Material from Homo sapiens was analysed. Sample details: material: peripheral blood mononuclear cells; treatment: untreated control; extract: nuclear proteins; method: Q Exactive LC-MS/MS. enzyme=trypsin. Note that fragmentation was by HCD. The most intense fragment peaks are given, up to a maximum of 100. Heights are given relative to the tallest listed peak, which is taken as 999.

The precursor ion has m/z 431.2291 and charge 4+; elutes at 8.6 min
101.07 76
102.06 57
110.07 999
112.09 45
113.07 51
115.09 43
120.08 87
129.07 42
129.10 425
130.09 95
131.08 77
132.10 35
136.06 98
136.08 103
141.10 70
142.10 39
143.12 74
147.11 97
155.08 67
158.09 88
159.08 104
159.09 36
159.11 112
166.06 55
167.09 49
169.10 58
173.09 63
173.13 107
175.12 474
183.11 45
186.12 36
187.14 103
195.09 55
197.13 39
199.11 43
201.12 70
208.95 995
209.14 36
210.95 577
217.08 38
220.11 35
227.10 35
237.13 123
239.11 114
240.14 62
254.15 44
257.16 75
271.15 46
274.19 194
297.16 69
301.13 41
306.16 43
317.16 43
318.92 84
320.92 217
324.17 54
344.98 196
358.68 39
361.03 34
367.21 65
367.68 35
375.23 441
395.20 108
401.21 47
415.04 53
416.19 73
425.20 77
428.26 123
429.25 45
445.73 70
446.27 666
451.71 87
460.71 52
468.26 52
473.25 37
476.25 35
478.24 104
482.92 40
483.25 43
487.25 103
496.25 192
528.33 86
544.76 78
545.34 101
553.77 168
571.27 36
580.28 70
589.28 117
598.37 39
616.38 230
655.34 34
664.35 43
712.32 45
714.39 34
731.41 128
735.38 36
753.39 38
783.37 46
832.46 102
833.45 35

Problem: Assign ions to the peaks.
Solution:
175.12 → y1 +R
274.19 → y2 +V
375.23 → y3 +T
446.27 → y4 +A
545.34 → y5 +V
616.38 → y6 +A
731.41 → y7 +N[Deamidated]
832.46 → y8 +T
664.35 → y13++
159.08 → b2 +AS
395.20 → b4 +VH
496.25 → b5 +T
753.39 → b8 +LSG
445.73 → b9++ +H
553.77 → b11++ +TN[Deamidated]
589.28 → b12++ +A
158.09 → y1-NH3
257.16 → y2-NH3
428.26 → y4-H2O
429.25 → y4-NH3
598.37 → y6-H2O
714.39 → y7-NH3
476.25 → y9-H2O++
655.34 → y13-H2O++
240.14 → b3-H2O
478.24 → b5-H2O
735.38 → b8-H2O
487.25 → b10-H2O++
544.76 → b11-H2O++
580.28 → b12-H2O++
131.08 → a2
367.21 → a4
468.26 → a5
155.08 → internal-AT-H2O
167.09 → internal-GH-CO
173.09 → internal-AT
173.13 → internal-LS-CO
183.11 → internal-LS-H2O
195.09 → internal-GH
201.12 → internal-LS
209.14 → internal-VH-CO
217.08 → internal-TN[Deamidated]
237.13 → internal-VH
239.11 → internal-HT
306.16 → internal-SVH-H2O
324.17 → internal-SVH
110.07 → Imm-H
112.09 → Imm-R-NH3

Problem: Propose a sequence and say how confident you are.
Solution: ASVHTLSGHTN[Deamidated]AVATVR
Match confidence: secure

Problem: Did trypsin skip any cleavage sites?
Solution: No missed sites.